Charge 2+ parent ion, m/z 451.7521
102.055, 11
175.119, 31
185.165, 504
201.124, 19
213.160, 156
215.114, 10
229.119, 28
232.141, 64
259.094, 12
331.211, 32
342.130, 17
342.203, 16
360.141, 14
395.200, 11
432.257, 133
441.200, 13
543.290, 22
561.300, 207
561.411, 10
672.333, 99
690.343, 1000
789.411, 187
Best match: LVEETVGR
Confidence in the match: confident, 99%
Calculated monoisotopic mass: 901.4869 Da | Mass error: +3.0 ppm | Explained intensity: 99% | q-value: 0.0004 | Observed mass: 901.490 Da
Identified fragments: y1 at 175.12; y2 at 232.14; y3 at 331.21; y4 at 432.26; y5 at 561.30; y6 at 690.34; y7 at 789.41; b2 at 213.16; b3 at 342.20; y2-NH3 at 215.11; y5-H2O at 543.29; y6-H2O at 672.33; a2 at 185.17; internal TV at 201.12; internal VE at 229.12; internal EE at 259.09; internal EET-H2O at 342.13; internal EET at 360.14; Imm-E at 102.06

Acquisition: The study's record names Nitratidesulfovibrio vulgaris str. Hildenborough and Methanococcus maripaludis S2. Sample conditions: treatment: monoculture; material: whole cells; medium: CCMA medium, anaerobic, 37 °C; time: stationary phase. The proteins had been digested by trypsin. The spectra come from Orbitrap Exploris 480, and fragmentation was by HCD.